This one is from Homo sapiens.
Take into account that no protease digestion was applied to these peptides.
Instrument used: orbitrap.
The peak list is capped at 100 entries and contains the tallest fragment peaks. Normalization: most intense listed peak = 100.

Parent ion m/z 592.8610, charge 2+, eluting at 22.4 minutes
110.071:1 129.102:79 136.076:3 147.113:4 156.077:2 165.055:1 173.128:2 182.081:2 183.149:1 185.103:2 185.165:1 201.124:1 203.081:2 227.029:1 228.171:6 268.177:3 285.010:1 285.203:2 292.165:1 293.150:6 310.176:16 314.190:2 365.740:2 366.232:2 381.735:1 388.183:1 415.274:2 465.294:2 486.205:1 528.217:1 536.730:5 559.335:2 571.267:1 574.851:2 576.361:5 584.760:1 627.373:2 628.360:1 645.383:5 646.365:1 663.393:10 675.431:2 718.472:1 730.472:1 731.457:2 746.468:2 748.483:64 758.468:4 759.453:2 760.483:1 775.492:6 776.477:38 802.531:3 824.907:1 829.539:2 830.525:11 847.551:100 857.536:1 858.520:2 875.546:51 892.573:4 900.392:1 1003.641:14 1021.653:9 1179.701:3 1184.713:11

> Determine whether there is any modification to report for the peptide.
None to report.

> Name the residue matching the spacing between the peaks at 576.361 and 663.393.
Gap of 87.032 observed, consistent with residue mass 87.032 for serine (S).

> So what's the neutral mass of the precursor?
In daltons, 1183.707, from (m/z − 1.00728) × 2.

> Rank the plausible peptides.
KRYKSIVKY (prob. 99%)

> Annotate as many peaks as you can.
m/z 182.081: y1+
m/z 310.176: y2+
m/z 285.203: b2+
m/z 576.361: b4+
m/z 663.393: b5+
m/z 776.477: b6+
m/z 875.546: b7+
m/z 1003.641: b8+
m/z 292.165: y2-H2O+
m/z 293.150: y2-NH3+
m/z 268.177: b2-NH3+
m/z 559.335: b4-NH3+
m/z 645.383: b5-H2O+
m/z 646.365: b5-NH3+
m/z 758.468: b6-H2O+
m/z 759.453: b6-NH3+
m/z 857.536: b7-H2O+
m/z 858.520: b7-NH3+
m/z 748.483: a6+
m/z 847.551: a7+
m/z 1184.713: precursor+
m/z 136.076: immonium Y

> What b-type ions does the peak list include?
b2, b4, b5, b6, b7 and b8.

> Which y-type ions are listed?
y1 and y2.